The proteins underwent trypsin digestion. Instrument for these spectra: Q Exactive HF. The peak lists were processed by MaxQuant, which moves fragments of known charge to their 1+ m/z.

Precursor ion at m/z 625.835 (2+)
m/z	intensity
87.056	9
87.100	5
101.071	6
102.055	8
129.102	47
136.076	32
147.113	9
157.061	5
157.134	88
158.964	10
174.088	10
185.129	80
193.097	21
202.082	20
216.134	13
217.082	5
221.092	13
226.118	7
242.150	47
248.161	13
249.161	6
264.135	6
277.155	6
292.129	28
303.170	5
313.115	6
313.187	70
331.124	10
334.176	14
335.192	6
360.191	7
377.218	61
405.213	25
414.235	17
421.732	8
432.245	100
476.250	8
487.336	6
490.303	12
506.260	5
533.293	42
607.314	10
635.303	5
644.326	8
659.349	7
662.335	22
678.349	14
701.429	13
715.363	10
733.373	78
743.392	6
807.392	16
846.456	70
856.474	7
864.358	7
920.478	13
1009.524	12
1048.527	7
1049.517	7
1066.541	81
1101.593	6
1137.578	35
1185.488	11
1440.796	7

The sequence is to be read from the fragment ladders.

The precursor m/z of 625.835 at charge 2+ translates to a neutral mass of 1249.655 Da.

y series, read from the C-terminus, starting from water plus a proton (19.018):
y2 248.161: +229.143 = a gap consistent with K + T
y3 335.192: +87.031 = S
y4 432.245: +97.053 = P
y5 533.293: +101.048 = T
y6 662.335: +129.042 = E
y7 733.373: +71.038 = A
y8 846.456: +113.083 = L/I
y9 1009.524: +163.068 = Y
y10 1066.541: +57.017 = G
y11 1137.578: +71.037 = A
From the final y ion to the full peptide (MH+): 113.08 = L/I

b ladder, starting at 1.007 for a proton, read from the N-terminus:
b2 185.129: +184.122 = a gap consistent with A + L/I
b3 242.150: +57.021 = G
b4 405.213: +163.063 = Y

Partial sequence: LAGYLAETPS[gap 229.143]. L is written for L/I.

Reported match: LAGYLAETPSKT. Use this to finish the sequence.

Gap 229.143 -> KT (229.143)
Peptide mass: 1249.655 Da (calculated).

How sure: confident
Labelled peaks:
| m/z | ion |
|---|---|
| 248.161 | y2+ |
| 335.192 | y3+ |
| 432.245 | y4+ |
| 533.293 | y5+ |
| 662.335 | y6+ |
| 733.373 | y7+ |
| 846.456 | y8+ |
| 1009.524 | y9+ |
| 1066.541 | y10+ |
| 1137.578 | y11+ |
| 185.129 | b2+ |
| 242.150 | b3+ |
| 405.213 | b4+ |
| 102.055 | y1-H2O+ |
| 414.235 | y4-H2O+ |
| 644.326 | y6-H2O+ |
| 715.363 | y7-H2O+ |
| 1048.527 | y10-H2O+ |
| 1049.517 | y10-NH3+ |
| 157.134 | a2+ |
| 377.218 | a4+ |
| 193.097 | internal GY-CO |
| 216.134 | internal SK |
| 221.092 | internal GY |
| 249.161 | internal YL-CO |
| 277.155 | internal YL |
| 292.129 | internal AGY |
| 313.187 | internal PSK |
| 334.176 | internal GYL |
| 136.076 | Imm-Y |